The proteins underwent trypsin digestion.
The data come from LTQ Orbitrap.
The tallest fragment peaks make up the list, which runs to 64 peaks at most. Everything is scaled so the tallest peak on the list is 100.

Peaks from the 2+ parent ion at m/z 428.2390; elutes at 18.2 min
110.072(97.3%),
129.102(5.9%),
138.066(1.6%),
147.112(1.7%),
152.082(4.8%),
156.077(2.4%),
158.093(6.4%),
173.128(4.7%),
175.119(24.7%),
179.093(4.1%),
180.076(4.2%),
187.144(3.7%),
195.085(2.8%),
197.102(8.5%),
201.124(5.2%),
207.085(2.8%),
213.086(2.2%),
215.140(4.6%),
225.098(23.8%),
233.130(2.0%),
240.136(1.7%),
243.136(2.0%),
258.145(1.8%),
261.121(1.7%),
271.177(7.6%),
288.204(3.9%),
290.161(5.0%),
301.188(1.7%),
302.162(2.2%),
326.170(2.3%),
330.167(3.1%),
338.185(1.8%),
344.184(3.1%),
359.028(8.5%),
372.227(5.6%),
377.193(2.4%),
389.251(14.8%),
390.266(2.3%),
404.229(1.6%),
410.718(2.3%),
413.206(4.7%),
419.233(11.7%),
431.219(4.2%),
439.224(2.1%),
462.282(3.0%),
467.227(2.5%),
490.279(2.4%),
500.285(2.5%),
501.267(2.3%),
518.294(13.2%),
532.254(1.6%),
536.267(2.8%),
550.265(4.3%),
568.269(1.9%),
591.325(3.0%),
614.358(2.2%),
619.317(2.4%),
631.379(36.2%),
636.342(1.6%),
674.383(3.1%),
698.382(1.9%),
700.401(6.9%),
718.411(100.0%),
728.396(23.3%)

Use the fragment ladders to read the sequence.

The precursor at m/z 428.2390 with charge 2+ has a neutral mass of 854.463 Da.

Starting from water plus a proton (19.018), the y series reads from the C-terminus:
y1 175.119: +156.101 = R
y2 288.204: +113.085 = L/I
y4 518.294: +230.090 = a gap (could be E + T, or M + V, in either order)
y5 631.379: +113.085 = L/I
y6 718.411: +87.032 = S
From the last y ion to the whole peptide (MH+): 137.06 = H

From a start of one proton (1.007), the b ions read from the N-terminal end:
b2 225.098: +224.091 = a gap (could be H + S, in either order)
b3 338.185: +113.087 = L/I
b5 568.269: +230.084 = a gap (could be E + T, in either order)
The last b ion falls 269.19 short of MH+ minus water, which corresponds to a gap (could be L/I + R, in either order)

Reading, N- to C-terminus: HSL<gap 230.084>LR (unresolved stretches are given as masses). I and L are not distinguished.

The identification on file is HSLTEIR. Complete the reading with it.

- TE: calculated 230.090, observed 230.084
Its calculated mass is 854.461 Da, and the precursor gives 854.463.

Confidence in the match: probable
Lower-ranked matches: HSLETIR | outside chance
Fragment annotation, assuming the first: 718.41 y6+; 110.07 imm. H; 631.38 y5+; 175.12 y1+; 225.10 b2+; 518.29 y4+; 419.23 precursor-H2O++; 197.10 a2+; 271.18 y2-NH3+; 700.40 y6-H2O+; 158.09 y1-NH3+; 201.12 internal-SL; 173.13 internal-SL-CO; 215.14 internal-LT; 550.27 b5-H2O+; 288.20 y2+; 187.14 internal-LT-CO; 344.18 internal-LTE; 207.09 b2-H2O+; 500.29 y4-H2O+; 501.27 y4-NH3+; 326.17 internal-LTE-H2O; 614.36 y5-NH3+; 243.14 internal-EI; 568.27 b5+; 338.19 b3+